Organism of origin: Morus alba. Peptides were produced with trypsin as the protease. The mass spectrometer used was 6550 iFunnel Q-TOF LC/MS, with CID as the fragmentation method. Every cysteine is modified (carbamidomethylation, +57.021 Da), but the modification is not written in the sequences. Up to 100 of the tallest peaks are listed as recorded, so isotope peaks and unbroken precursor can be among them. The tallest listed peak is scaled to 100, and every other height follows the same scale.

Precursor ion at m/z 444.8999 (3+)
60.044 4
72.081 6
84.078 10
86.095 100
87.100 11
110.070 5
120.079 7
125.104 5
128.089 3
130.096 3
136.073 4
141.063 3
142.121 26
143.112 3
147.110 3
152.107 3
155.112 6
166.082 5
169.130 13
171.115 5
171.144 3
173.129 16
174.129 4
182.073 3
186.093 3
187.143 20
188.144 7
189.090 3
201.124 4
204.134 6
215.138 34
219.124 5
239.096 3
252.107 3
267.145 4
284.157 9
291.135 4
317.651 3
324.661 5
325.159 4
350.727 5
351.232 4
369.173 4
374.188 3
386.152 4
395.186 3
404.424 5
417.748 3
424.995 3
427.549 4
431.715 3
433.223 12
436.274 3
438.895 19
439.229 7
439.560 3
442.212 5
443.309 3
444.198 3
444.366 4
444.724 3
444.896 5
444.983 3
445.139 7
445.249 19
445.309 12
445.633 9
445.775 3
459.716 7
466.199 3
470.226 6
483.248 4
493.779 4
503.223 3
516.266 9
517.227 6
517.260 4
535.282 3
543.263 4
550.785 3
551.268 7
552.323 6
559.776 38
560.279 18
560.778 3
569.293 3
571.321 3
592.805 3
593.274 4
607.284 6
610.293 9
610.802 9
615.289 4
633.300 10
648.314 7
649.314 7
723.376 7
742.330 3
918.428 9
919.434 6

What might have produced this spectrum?
LTSLGDLYHEGK - 98%

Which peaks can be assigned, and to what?
Imm-S at 60.044, Imm-L/I at 86.095, Imm-L/I 13C at 87.100, Imm-H at 110.070, Imm-Y at 136.073, y1 at 147.110, internal SL-CO at 173.129, a2 at 187.143, a2 13C at 188.144, internal SL at 201.124, y2 at 204.134, b2 at 215.138, b3-H2O at 284.157, precursor-H2O+++ at 438.895, precursor-H2O+++ 13C at 439.229, precursor-H2O+++ 13C2 at 439.560, precursor+++ at 444.896, y8++ at 459.716, y4 at 470.226, y9++ at 516.266, y10-NH3++ at 551.268, y10++ at 559.776, y10++ 13C at 560.279, y10++ 13C2 at 560.778, b6-H2O at 569.293, y11++ at 610.293, y5-H2O at 615.289, y5 at 633.300, y8 at 918.428, y8 13C at 919.434

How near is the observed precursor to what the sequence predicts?
The mass error is +4.3 ppm, as the calculated m/z is 444.8980.

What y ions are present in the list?
y1, y2, y4, y5, y8, y9, y10 and y11.

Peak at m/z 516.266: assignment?
The signal at m/z 516.266 corresponds to y9++, namely the last 9 residues (LGDLYHEGK), charge 2+.